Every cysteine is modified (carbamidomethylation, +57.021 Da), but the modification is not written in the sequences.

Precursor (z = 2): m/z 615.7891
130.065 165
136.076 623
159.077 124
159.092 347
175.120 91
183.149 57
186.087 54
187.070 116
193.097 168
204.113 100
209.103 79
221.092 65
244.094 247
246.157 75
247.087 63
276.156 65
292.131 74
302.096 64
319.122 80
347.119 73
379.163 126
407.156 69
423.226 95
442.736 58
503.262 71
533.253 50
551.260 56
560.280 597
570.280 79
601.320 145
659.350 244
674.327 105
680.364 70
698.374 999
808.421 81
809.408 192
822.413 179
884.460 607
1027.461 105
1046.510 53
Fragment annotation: 175.120 (y1 +R), 560.280 (y4 +EQQ), 674.327 (y5 +N), 884.460 (y7 +PI), 442.736 (y7^2), 347.119 (b2 +WC), 1027.461 (y8-NH3), 319.122 (a2), 159.092 (imm W)
Ranked matches:
1. WCPINEQQR (prob. 0.98)
Modifications: only the fixed ones | Formula: C52H79N17O16S | Precursor error: +2.0 ppm | Share of listed intensity explained: 31% | Backbone bonds with an ion: 4 of 8 | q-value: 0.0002 | Residues the ladder does not order: W1-C2, P3-I4, E6-Q8

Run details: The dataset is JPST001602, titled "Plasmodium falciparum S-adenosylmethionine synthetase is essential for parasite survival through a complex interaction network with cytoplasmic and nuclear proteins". Sample conditions: organism: Plasmodium falciparum; strain: NF54; extract: streptavidin pull-down of biotinylated proteins; method: nanoLC-MS/MS Orbitrap Exploris 480 DDA positive mode. The protease used was trypsin. The fragments were produced by HCD.